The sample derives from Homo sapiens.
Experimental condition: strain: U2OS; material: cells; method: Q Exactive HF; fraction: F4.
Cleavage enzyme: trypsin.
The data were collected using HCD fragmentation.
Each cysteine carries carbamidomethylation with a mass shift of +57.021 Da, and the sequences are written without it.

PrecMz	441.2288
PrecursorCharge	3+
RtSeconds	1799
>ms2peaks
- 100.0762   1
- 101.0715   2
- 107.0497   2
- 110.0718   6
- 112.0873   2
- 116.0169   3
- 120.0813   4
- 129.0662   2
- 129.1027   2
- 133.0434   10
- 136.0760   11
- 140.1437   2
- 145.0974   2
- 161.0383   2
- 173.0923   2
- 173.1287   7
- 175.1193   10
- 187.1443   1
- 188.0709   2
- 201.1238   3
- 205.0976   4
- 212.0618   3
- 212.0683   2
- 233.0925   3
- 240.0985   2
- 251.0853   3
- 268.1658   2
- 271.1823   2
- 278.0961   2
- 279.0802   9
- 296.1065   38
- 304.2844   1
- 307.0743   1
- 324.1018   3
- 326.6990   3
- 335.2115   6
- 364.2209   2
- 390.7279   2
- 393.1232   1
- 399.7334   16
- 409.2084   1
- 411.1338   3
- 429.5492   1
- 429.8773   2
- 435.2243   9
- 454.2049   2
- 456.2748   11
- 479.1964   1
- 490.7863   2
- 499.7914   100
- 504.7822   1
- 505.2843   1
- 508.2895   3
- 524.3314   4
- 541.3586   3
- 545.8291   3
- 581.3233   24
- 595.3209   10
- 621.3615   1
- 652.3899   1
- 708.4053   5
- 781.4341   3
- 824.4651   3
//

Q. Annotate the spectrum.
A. 175.1193 y1 +R; 541.3586 y4 +PLR; 271.1823 y4++; 335.2115 y5++ +Q; 399.7334 y6++ +E; 456.2748 y7++ +I; 499.7914 y8++ +S; 581.3233 y9++ +Y; 324.1018 b2 +CY; 411.1338 b3 +S; 524.3314 y4-NH3; 652.3899 y5-NH3; 326.6990 y5-NH3++; 781.4341 y6-NH3; 390.7279 y6-H2O++; 490.7863 y8-H2O++; 393.1232 b3-H2O; 133.0434 a1; 296.1065 a2; 435.2243 parent-H2O+++; 173.1287 internal SI-CO; 201.1238 internal SI; 101.0715 imm. Q; 112.0873 imm. R-NH3; 136.0760 imm. Y

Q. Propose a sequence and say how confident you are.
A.
- CYSIEQPLRR [confident, 99%]